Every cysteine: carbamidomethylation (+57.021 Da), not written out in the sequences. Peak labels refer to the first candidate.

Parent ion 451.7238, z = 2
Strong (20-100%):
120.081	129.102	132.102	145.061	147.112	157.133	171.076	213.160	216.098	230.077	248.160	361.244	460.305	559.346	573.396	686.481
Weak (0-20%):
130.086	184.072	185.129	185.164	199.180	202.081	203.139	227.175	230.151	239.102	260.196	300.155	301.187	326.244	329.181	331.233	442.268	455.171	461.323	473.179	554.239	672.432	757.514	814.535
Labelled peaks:
  132.10 y1 +I
  203.14 y2 +A
  473.18 b5
  185.13 y2-H2O
  455.17 b5-H2O
  554.24 b6-H2O
Candidate: CGPASVQAI - moderate, 80%
Neutral mass: 901.433 Da

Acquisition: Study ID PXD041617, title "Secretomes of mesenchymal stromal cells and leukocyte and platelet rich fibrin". Origin (species): Homo sapiens. Sample details: material: L-PRF conditioned medium; extract: conditioned medium, 3 kDa ultrafiltration. The digest was prepared with trypsin. Note that the data were acquired on LTQ Orbitrap Elite with HCD fragmentation.